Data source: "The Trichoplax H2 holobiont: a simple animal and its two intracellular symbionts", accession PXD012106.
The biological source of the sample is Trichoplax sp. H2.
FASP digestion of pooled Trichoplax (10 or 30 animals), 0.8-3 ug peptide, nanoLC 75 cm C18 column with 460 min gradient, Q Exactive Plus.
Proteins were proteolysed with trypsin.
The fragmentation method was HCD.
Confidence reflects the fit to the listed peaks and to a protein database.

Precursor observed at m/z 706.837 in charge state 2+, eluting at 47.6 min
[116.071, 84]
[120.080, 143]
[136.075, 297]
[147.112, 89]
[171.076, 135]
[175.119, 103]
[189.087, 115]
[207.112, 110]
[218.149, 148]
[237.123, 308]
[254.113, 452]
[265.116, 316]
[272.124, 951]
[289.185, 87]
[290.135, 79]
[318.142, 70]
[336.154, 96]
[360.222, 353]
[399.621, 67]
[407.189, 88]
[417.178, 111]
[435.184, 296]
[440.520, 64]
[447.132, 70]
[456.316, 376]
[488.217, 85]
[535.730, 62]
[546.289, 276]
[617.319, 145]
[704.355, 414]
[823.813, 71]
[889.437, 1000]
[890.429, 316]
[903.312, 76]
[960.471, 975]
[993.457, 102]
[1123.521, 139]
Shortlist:
- STTYAGQSAGEAAAK [0.99]
Formula: C58H93N17O24
Calculated monoisotopic mass: 1411.6579 Da
Share of listed intensity explained: 73%
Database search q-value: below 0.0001
Neutral mass: 1411.659 Da
Residues the ladder does not order: S1-T2, G6-Q7, G10-E11
Marked peaks:
y1 147.112
y2 218.149
y3 289.185
y4 360.222
y6 546.289
y7 617.319
y8 704.355
y10 889.437
y11 960.471
y12 1123.521
b2 189.087
b3 290.135
b2-H2O 171.076
b3-H2O 272.124
b4-H2O 435.184
internal TY-CO 237.123
internal TY 265.116
internal TYA-H2O 318.142
internal TYA 336.154
imm. Y 136.075